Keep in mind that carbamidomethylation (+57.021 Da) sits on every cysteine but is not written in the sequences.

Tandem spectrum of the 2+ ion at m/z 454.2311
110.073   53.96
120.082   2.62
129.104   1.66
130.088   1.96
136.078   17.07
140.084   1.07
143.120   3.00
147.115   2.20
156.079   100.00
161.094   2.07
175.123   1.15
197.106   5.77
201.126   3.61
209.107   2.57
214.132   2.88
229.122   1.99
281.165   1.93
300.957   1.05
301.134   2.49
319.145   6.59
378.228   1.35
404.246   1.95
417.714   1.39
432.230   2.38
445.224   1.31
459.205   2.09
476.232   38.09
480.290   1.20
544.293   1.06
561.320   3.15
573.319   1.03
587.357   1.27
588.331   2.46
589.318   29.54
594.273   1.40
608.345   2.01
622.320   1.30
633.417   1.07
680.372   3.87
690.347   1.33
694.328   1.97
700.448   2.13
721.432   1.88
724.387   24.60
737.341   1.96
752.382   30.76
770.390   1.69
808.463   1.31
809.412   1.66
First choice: GRFDLYH
Assignment confidence: very strong, 98%
Calculated monoisotopic mass: 906.4348 Da; Matched intensity: 86%; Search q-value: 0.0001; Observed mass: 906.448 Da
Peak assignments:
m/z 156.079: y1
m/z 110.073: imm(H)
m/z 476.232: b4
m/z 752.382: b6
m/z 589.318: b5
m/z 724.387: a6
m/z 136.078: imm(Y)
m/z 319.145: y2
m/z 197.106: b2-NH3
m/z 201.126: internal DL-CO
m/z 561.320: a5
m/z 214.132: b2
m/z 120.082: imm(F)
m/z 301.134: y2-H2O
m/z 432.230: y3
m/z 459.205: b4-NH3
m/z 229.122: internal DL
m/z 694.328: y5
m/z 445.224: parent-H2O^2

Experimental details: The sample: material: bacterial cells; medium: meat simulation medium; time: exponential growth phase. Enzymatic digestion was performed using trypsin. Spectra were recorded on Q Exactive HF-X using HCD fragmentation.